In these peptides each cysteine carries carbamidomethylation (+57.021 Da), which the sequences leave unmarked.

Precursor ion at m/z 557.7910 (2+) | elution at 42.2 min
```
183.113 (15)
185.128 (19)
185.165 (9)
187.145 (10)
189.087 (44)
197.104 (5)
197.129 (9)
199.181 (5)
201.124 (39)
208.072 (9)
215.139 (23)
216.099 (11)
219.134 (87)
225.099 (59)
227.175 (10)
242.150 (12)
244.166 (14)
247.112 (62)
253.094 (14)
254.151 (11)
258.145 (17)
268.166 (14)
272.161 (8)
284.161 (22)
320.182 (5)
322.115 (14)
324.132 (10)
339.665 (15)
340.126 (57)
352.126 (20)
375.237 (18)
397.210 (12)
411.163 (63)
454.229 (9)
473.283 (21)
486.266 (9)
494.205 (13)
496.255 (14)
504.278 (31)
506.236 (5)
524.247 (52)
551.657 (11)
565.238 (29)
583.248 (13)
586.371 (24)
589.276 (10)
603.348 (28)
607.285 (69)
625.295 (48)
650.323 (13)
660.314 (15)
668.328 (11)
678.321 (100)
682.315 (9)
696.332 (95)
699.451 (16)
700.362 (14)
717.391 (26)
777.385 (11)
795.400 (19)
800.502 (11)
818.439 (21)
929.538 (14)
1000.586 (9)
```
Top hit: SHDALTAVTSL, near certain
Elemental formula: C47H79N13O18 | Share of listed intensity explained: 60% | Backbone bonds with an ion: 8 of 10 | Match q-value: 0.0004 | Precursor neutral mass: 1113.567 Da | Termini: one end was not made by the enzyme
Explained peaks:
- int AL, 185.128
- int LT-CO, 187.145
- int TS, 189.087
- a2+, 197.104
- int LT-H2O, 197.129
- y2-H2O+, 201.124
- int LT, 215.139
- y2+, 219.134
- b2+, 225.099
- int HD, 253.094
- int TAV-H2O, 254.151
- int TAV, 272.161
- y3+, 320.182
- b3-H2O+, 322.115
- int HDA, 324.132
- b7-H2O++, 339.665
- b3+, 340.126
- b4+, 411.163
- a5+, 496.255
- b5-H2O+, 506.236
- b5+, 524.247
- b6-H2O+, 607.285
- b6+, 625.295
- b7-H2O+, 678.321
- b7+, 696.332
- b8-H2O+, 777.385
- b8+, 795.400

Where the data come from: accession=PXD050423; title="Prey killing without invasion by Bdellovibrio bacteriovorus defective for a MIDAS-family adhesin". Urea denaturation, TCEP reduction, chloroacetamide alkylation, LysC and trypsin digestion, C18 stage-tip desalting; nanoLC (C18, 120 min gradient) on Q Exactive, DDA, HCD. Conditions of this sample: organism: Escherichia coli prey with Bdellovibrio bacteriovorus predator; strain: B. bacteriovorus HD100 Δbd0875 on E. coli S17-1; material: empty bdelloplasts enriched by Percoll gradient; genotype: predator deletion of bd0875 (MIDAS adhesin). enzyme=trypsin. Fragmentation: HCD; instrument: Q Exactive.